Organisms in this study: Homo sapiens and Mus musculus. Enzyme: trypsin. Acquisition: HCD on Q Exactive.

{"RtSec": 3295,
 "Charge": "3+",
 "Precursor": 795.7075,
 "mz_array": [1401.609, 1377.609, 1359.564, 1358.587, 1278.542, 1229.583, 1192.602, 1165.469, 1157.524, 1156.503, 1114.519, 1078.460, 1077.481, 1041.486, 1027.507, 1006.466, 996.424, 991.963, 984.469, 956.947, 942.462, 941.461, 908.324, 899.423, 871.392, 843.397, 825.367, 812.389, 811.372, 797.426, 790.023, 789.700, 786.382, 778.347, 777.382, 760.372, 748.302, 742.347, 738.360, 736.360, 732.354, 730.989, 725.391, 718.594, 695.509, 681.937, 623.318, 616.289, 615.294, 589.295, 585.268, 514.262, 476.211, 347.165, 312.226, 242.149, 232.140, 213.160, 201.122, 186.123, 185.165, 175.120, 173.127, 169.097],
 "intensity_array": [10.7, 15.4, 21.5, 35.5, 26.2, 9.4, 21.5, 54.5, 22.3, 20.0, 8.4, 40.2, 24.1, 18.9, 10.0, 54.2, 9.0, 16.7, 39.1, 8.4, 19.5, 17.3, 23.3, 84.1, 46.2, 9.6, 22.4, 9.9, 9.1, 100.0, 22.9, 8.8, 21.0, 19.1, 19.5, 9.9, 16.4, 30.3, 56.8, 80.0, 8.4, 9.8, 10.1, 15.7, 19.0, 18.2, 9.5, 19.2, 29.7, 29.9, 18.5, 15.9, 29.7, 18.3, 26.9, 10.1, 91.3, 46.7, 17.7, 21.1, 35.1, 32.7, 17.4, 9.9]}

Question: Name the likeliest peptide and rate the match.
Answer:
- GDGRDLQELGDSDKYFIEDGR - near certain

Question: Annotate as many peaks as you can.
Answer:
ion	m/z
y1	175.120
y2	232.140
y3	347.165
y4	476.211
y5	589.295
y6	736.360
y7	899.423
y8	1027.507
y8 2+	514.262
y10	1229.583
y10 2+	615.294
y12	1401.609
b7	742.347
b8	871.392
b9	984.469
b10	1041.486
b11	1156.503
b13	1358.587
b15 2+	825.367
b19 2+	1077.481
y17-NH3 2+	991.963
a8	843.397
precursor-H2O 3+	789.700
precursor-NH3 3+	790.023
internal LQ	242.149

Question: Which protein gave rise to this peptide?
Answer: Neural cell adhesion molecule L1 (L1CAM, P32004, Homo sapiens), residues 555 to 575.

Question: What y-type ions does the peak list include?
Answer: y1, y2, y3, y4, y5, y6, y7, y8, y10 and y12.

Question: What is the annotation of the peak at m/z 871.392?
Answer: m/z 871.392 = b8; the first 8 residues (GDGRDLQE), charge 1+.

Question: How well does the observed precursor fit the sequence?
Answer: Using the theoretical m/z of 795.7033, one obtains an error of +5.3 ppm.